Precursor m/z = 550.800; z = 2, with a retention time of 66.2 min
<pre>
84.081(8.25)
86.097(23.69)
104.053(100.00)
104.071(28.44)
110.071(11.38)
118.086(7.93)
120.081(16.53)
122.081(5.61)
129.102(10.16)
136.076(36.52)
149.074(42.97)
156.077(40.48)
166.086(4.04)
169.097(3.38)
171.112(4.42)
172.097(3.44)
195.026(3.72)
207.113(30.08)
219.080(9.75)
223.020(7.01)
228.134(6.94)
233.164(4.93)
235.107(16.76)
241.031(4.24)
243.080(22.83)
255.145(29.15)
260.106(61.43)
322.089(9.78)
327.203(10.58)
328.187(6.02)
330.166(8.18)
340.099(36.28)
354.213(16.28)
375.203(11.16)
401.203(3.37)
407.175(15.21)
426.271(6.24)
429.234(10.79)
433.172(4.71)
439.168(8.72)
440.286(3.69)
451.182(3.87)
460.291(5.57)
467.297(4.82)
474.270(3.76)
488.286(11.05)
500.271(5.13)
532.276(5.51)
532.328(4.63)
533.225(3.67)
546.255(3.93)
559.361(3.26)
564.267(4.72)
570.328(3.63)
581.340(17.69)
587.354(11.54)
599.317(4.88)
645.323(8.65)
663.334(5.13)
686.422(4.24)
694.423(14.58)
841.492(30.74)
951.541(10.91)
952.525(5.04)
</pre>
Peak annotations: 156.077 -> y1 +H | 255.145 -> y2 +V | 354.213 -> y3 +V | 467.297 -> y4 +I | 581.340 -> y5 +N | 694.423 -> y6 +I | 841.492 -> y7 +F | 260.106 -> b2 +MQ | 407.175 -> b3 +F | 952.525 -> y8-NH3 | 243.080 -> b2-NH3 | 228.134 -> internal IN | 327.203 -> internal NIV | 375.203 -> internal FIN | 426.271 -> internal NIVV | 440.286 -> internal INIV | 488.286 -> internal FINI | 86.097 -> immonium L/I | 104.053 -> immonium M | 110.071 -> immonium H | 120.081 -> immonium F
Putative IDs: {"MQFINIVVH": 0.99}
Modified residues: none
Formula: C51H81N13O12S
Intensity explained: 53%
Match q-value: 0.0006

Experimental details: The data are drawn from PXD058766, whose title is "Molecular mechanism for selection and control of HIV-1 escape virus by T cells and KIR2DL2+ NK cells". The study covers Homo sapiens and Human immunodeficiency virus 1. Conditions of this sample: strain: CD4.221-C*12:02; material: B lymphoblastoid cells; treatment: HIV-1 NL4-3 PolV472A infection; genotype: virus Pol V472A mutant; time: 3 days post infection; extract: HLA class I peptides (W6/32 immunoprecipitation); fraction: odd fraction pool. Digestion: none; peptides measured without protease treatment. Data were collected on Q Exactive HF.